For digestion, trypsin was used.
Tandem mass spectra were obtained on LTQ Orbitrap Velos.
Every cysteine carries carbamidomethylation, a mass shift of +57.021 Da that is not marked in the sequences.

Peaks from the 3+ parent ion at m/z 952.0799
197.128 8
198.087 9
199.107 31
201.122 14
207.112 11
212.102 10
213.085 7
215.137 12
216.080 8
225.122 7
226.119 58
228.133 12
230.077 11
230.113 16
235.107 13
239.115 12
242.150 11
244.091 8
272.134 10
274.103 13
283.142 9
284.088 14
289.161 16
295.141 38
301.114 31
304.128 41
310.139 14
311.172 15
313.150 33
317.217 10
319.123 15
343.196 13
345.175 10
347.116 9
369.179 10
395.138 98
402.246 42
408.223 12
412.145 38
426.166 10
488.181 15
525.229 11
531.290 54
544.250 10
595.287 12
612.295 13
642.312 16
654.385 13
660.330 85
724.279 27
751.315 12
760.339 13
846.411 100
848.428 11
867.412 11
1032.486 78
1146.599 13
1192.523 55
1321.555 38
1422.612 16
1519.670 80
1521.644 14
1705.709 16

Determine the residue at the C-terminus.
The residue is arginine (R).

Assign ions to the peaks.
199.107 = int. PT, 201.122 = int. SL, 207.112 = a2, 226.119 = int. PQ, 228.133 = int. IN, 235.107 = b2, 272.134 = y2-NH3, 289.161 = y2, 295.141 = int. PQS-H2O, 313.150 = int. PQS, 319.123 = int. CW-CO, 347.116 = int. CW, 395.138 = b3, 402.246 = y3, 488.181 = int. PTEC, 531.290 = y4, 612.295 = int. PQSLGE, 642.312 = y5-H2O, 660.330 = y5, 724.279 = b6, 760.339 = y11 2+, 846.411 = y6, 1032.486 = y7, 1192.523 = y8, 1321.555 = y9, 1422.612 = y10, 1519.670 = y11, 1705.709 = y13

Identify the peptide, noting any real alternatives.
YACMPTPQSLGEPTECWWEEINR
How sure: 0.99

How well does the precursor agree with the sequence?
The calculated m/z equals 952.0805; accordingly, the error equals -0.6 ppm.

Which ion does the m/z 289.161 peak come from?
m/z 289.161 = y2; the last 2 residues (NR), charge 1+.

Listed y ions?
y2, y3, y4, y5, y6, y7, y8, y9, y10, y11 and y13.